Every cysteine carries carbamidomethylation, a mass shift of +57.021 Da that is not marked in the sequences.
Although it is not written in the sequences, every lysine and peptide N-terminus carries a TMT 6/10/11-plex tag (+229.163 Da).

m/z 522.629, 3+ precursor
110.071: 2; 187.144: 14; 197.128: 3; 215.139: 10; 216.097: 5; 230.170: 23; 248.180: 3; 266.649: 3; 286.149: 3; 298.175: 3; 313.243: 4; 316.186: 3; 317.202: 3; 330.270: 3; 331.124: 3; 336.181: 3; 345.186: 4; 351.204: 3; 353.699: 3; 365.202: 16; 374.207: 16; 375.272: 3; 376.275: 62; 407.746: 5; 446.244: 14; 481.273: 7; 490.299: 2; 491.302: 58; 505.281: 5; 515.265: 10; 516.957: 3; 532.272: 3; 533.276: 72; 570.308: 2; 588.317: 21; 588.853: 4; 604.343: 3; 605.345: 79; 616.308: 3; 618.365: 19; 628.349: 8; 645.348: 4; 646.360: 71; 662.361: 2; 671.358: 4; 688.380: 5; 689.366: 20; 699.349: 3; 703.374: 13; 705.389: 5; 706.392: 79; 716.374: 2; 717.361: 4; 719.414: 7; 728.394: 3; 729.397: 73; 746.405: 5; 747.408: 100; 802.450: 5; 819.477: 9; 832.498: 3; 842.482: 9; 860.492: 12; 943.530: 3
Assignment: SESITITNDK (secure, 99%)
Elemental formula: C61[13C]8H118N14[15N]2O24
Intensity explained: 86%
Backbone bonds with an ion: 9 of 9
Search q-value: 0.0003
Protein match: Endoplasmic reticulum chaperone BiP (CTHT_0044200, G0S916)
Protein positions: 531-540
Protein's organism: Chaetomium thermophilum
Peak assignments: 187.144 is internal-IT-CO | 197.128 is internal-IT-H2O | 215.139 is internal-IT | 216.097 is internal-TN | 230.170 is cleaved tag | 298.175 is internal-TIT-H2O | 316.186 is internal-TIT | 317.202 is b1 | 331.124 is internal-TND | 345.186 is y4-NH3^2 | 353.699 is y4^2 | 376.275 is y1 | 446.244 is b2 | 491.302 is y2 | 505.281 is a3 | 515.265 is b3-H2O | 516.957 is prec-NH3^3 | 533.276 is b3 | 588.317 is y3-NH3 | 605.345 is y3 | 618.365 is a4 | 628.349 is b4-H2O | 646.360 is b4 | 688.380 is y4-H2O | 689.366 is y4-NH3 | 706.392 is y4 | 719.414 is a5 | 729.397 is b5-H2O | 747.408 is b5 | 802.450 is y5-NH3 | 819.477 is y5 | 832.498 is a6 | 842.482 is b6-H2O | 860.492 is b6 | 943.530 is b7-H2O

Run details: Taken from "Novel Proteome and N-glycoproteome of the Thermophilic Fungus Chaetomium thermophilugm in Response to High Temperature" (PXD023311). The sample comes from Thermochaetoides thermophila. Sample conditions: strain: CGMCC 3.17990; material: mycelium; medium: CCM medium; time: 3 days growth; temperature: 30, 50 and 55 °C mixed in one TMT set; fraction: 12. The sample was digested using trypsin. The fragmentation method was HCD, and the measurements were made on Q Exactive Plus.